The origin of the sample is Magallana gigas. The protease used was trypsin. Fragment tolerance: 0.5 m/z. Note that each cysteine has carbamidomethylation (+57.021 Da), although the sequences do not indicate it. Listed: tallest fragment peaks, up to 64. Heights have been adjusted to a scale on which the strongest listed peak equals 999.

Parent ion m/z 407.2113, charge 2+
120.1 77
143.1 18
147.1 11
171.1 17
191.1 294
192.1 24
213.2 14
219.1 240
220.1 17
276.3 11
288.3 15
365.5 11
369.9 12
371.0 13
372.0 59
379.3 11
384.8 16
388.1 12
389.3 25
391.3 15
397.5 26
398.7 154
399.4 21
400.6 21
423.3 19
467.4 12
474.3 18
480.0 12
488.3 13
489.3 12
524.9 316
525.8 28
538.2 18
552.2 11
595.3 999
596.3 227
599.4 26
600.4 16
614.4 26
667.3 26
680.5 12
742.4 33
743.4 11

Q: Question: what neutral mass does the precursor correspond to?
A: 812.408 Da, where the mass equals 2 times (m/z − 1.00728).

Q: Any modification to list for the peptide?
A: No, nothing to report.

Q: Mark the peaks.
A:
595.3 → y5
742.4 → y6
372.0 → y6++
219.1 → b2
667.3 → b6
191.1 → a2
120.1 → imm(F)
596.3 → y5 iso1
743.4 → y6 iso1

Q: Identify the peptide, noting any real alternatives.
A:
1) AFGDYLK (0.99)

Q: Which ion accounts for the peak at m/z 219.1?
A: m/z 219.1 = b2; the first 2 residues (AF), charge 1+.

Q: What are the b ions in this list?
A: b2 and b6.

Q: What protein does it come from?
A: Protein aidB (CGI_10017141, K1Q7J4), residues 392 to 398 (other genes whose proteins hold it: 3).